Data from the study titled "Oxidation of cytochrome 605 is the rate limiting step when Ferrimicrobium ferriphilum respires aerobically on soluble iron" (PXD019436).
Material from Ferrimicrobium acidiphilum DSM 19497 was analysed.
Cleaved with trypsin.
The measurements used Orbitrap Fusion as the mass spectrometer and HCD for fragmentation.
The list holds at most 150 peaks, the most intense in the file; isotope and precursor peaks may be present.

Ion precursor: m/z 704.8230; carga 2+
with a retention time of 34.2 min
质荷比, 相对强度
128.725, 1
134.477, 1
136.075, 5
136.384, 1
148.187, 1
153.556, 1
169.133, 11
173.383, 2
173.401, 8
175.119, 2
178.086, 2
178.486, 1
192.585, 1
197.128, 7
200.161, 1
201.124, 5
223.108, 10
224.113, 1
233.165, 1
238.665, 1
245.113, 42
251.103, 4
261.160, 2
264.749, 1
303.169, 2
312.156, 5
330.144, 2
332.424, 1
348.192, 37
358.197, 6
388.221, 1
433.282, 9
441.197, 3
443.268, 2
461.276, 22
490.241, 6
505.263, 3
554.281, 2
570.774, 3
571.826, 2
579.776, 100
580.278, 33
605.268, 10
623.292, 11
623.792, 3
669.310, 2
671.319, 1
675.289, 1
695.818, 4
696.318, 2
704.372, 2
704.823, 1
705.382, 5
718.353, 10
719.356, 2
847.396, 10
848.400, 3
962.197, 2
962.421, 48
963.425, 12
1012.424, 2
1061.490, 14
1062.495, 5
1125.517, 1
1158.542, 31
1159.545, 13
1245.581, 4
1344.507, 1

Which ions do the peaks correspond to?
175.119,y1 +R
490.241,y3 +WE
605.268,y4 +D
718.353,y5 +I
847.396,y6 +E
962.421,y7 +D
1061.490,y8 +V
1158.542,y9 +P
579.776,y9^2+
1245.581,y10 +S
623.292,y10^2+
251.103,b2 +YS
570.774,y9-18^2+
330.144,b3-18
223.108,a2
695.818,precursor-18^2+
704.823,precursor^2+
169.133,internal PV-28
197.128,internal PV
312.156,internal PVD
441.197,internal PVDE
554.281,internal PVDEI
669.310,internal PVDEID
136.075,immonium Y
224.113,a2 iso1
580.278,y9^2+ iso1
623.792,y10^2+ iso1
696.318,precursor-18^2+ iso1
719.356,y5 iso1
848.400,y6 iso1
963.425,y7 iso1
1062.495,y8 iso1
1159.545,y9 iso1

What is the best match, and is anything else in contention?
YSPVDEIDWER (0.99)